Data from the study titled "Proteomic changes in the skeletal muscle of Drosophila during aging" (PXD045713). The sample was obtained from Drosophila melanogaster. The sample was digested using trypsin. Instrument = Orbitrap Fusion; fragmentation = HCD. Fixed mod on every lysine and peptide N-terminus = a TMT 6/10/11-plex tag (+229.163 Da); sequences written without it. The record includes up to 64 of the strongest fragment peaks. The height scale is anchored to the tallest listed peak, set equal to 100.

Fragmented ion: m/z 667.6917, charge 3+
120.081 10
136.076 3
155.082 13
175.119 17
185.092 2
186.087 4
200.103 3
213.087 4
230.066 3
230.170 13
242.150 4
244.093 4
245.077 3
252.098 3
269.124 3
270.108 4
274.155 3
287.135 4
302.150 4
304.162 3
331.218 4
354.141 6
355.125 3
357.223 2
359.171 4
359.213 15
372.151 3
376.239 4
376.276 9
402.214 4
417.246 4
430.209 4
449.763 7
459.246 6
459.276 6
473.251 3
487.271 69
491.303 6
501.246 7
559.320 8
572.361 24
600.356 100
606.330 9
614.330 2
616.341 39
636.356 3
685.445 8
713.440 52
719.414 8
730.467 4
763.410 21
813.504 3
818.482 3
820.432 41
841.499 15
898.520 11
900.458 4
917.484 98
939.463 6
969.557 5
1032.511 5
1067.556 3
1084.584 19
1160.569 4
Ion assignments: [(120.081, "imm(F)"), (155.082, "int PG"), (175.119, "y1"), (185.092, "int DP-CO"), (186.087, "int QG"), (200.103, "int GAA"), (213.087, "int DP"), (230.170, "tag ion"), (242.150, "int QL"), (244.093, "int GAD"), (270.108, "int DPG"), (287.135, "y2-NH3"), (302.150, "int PGF"), (304.162, "y2"), (331.218, "a1"), (359.171, "int PGFG"), (359.213, "b1"), (372.151, "int QGAD"), (417.246, "y3"), (430.209, "int PGFGA"), (459.246, "y9++"), (459.276, "a2"), (487.271, "b2"), (501.246, "int PGFGAA"), (559.320, "y5"), (572.361, "a3"), (600.356, "b3"), (616.341, "y6"), (685.445, "a4"), (713.440, "b4"), (763.410, "y7"), (813.504, "a5"), (820.432, "y8"), (841.499, "b5"), (898.520, "b6"), (900.458, "y9-NH3"), (917.484, "y9"), (969.557, "b7"), (1032.511, "y10"), (1067.556, "b8-NH3"), (1084.584, "b8"), (1160.569, "y12")]
Best match: EQLLQGADPGFGAAIER
P(correct): 0.99
Mods: only the fixed ones
Chemical formula: C85[13C]4H142N23[15N]O28
Calculated monoisotopic mass: 2000.0530 Da
Mass error: +0.1 ppm
Matched intensity: 87%
Bond coverage: 15 of 16
Protein match: LD42035p (Dmel\CG5126, Q9VPY7)
Residues: 229-245
Observed mass: 2000.053 Da
Order taken from the database: none